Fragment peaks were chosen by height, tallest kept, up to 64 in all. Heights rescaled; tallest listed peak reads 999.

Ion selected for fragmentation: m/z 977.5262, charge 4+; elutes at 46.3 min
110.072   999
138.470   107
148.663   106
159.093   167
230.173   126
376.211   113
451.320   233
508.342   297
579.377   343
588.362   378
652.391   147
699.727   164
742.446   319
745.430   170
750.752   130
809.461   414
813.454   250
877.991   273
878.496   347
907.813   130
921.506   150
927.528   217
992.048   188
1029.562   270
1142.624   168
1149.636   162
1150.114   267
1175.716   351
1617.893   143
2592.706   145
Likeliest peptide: (+304.21)-YRPLILDQWQHVELSDGTAHTITDAYAGK(+304.21) (confident)
PTMs: a TMTpro tag on the N-terminus and a TMTpro tag on K29 | Precursor error: +5.0 ppm | Matched intensity: 74% | Bond coverage: 13 of 28 | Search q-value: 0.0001 | Protein's organism: Mus musculus | Stretches of unproven order: Y1-D7, L14-D16, G17-I22, T23-A25
Explained peaks: 110.072 -> imm(H), 159.093 -> imm(W), 451.320 -> y(1), 508.342 -> y(2), 579.377 -> y(3), 588.362 -> b(7)++, 652.391 -> b(8)++, 742.446 -> y(4), 745.430 -> b(9)++, 809.461 -> b(10)++, 877.991 -> b(11)++, 878.496 -> b(11)++ M+1, 927.528 -> b(12)++, 992.048 -> b(13)++, 1029.562 -> y(7), 1149.636 -> b(16)++, 1175.716 -> b(7), 1617.893 -> b(10)

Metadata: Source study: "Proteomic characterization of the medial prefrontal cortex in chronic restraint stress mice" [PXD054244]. Source organism: Mus musculus. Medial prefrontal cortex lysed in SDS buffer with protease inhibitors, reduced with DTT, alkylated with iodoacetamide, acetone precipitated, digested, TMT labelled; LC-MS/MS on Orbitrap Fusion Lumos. Conditions of this sample: material: medial prefrontal cortex. The enzyme used for digestion was trypsin. Acquired on Orbitrap Fusion Lumos.